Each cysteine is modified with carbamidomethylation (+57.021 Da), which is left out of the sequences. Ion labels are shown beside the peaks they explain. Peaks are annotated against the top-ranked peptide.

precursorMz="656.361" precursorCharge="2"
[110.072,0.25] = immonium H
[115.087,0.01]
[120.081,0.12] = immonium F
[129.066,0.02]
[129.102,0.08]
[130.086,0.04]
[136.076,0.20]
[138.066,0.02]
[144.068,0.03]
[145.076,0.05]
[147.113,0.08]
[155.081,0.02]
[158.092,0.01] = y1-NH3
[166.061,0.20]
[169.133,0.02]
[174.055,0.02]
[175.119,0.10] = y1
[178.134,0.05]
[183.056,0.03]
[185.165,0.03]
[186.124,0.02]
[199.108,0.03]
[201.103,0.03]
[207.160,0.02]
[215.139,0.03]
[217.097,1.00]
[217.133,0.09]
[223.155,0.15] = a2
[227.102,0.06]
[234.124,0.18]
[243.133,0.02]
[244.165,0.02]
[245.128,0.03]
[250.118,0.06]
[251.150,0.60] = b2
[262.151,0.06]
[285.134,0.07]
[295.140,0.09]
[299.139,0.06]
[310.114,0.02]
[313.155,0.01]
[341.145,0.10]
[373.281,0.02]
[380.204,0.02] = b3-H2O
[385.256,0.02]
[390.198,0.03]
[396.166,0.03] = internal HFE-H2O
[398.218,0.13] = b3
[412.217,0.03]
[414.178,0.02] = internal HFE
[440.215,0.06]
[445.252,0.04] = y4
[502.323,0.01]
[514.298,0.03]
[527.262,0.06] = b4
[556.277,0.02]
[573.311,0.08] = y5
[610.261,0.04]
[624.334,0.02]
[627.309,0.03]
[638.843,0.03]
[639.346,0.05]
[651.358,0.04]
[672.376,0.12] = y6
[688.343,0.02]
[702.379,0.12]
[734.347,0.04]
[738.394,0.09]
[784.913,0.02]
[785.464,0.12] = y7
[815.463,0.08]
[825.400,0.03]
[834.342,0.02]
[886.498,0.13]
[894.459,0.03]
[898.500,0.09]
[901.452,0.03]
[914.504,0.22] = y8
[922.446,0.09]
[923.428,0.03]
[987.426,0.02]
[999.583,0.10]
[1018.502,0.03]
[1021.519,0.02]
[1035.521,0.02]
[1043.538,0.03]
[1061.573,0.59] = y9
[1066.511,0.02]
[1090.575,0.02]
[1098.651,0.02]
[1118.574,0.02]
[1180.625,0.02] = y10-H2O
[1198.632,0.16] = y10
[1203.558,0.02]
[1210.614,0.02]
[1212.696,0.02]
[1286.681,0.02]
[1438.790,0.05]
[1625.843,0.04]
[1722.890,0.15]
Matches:
  LHFELVQAQAR, probability 99%
Calculated monoisotopic mass: 1310.7095 Da
Matched intensity: 37%
Cleavages seen: 8 of 10
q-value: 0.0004
Stretches of unproven order: A8-A10

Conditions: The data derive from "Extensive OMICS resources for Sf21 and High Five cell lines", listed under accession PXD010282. Species listed for the study: Spodoptera frugiperda and Trichoplusia ni. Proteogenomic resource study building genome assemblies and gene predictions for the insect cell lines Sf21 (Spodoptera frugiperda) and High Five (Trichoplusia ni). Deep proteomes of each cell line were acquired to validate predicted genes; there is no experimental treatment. Sample details: strain: Sf21; material: cells; extract: tryptic peptides, high pH reversed-phase prefractionated; method: MaxQuant Andromeda peak list, HCD FTMS. Proteins were cut into peptides with trypsin. Peaks come from MaxQuant's processed lists, in which most multiply charged fragments are given as 1+.